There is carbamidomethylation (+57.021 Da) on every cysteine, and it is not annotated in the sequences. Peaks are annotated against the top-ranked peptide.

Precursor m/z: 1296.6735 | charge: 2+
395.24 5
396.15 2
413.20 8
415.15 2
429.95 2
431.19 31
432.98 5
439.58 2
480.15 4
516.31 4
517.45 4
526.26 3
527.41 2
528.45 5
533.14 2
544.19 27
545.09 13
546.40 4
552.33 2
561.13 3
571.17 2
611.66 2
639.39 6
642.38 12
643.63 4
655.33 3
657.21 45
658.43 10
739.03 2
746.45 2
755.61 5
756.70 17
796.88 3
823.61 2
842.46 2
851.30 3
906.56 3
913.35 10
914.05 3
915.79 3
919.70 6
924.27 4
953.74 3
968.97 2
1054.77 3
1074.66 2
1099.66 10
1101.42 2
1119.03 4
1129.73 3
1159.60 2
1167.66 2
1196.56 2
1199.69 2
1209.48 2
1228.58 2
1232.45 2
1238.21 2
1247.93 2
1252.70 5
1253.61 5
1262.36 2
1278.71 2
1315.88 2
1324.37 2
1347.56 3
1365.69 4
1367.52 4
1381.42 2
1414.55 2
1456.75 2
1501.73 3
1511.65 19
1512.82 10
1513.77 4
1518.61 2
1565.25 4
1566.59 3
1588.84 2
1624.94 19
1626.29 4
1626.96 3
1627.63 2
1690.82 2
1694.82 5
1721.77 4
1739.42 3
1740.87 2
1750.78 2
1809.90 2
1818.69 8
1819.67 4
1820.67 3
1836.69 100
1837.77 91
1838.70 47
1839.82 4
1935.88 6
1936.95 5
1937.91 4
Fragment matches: y4 (571.17); y5 (642.38); y7 (842.46); y8 (913.35); y10 (1099.66); y13 (1414.55); y14 (1511.65); y15 (1624.94); y17 (1836.69); y18 (1935.88); b4 (431.19); b5 (544.19); b6 (657.21); b17 (1750.78); y16-H2O (1721.77); y17-H2O (1818.69); b4-H2O (413.20); b5-H2O (526.26); b6-H2O (639.39); a5 (516.31); y14++ or b7 (756.70); b5 M+1 (545.09); y14 M+1 (1512.82); y17-H2O M+1 (1819.67); y17 M+1 (1837.77); y18 M+1 (1936.95)
Sequence: (ac)-SSVDILVPDLPESVADATVATWHK
Estimated probability: 99%
Mods: acetylation on the N-terminus; Chemical formula: C116H182N28O39; Precursor mass error: +7.9 ppm; Matched intensity: 64%; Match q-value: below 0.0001; Protein: Dihydrolipoyllysine-residue succinyltransferase component of 2-oxoglutarate dehydrogenase complex (sucB, P0AFG7); Location: 2-25; Protein's organism: Escherichia coli; Observed mass: 2591.332 Da; Stretches of unproven order: S1-D4, P8-D9, E12-V14, A15-D16, T18-V19, T21-K24

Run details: organism=Escherichia coli. Sample details: material: cells. The protease used was trypsin. Note that the data were acquired on LTQ Orbitrap Elite with CID fragmentation. MS2 resolution: low (0.5 m/z tolerance).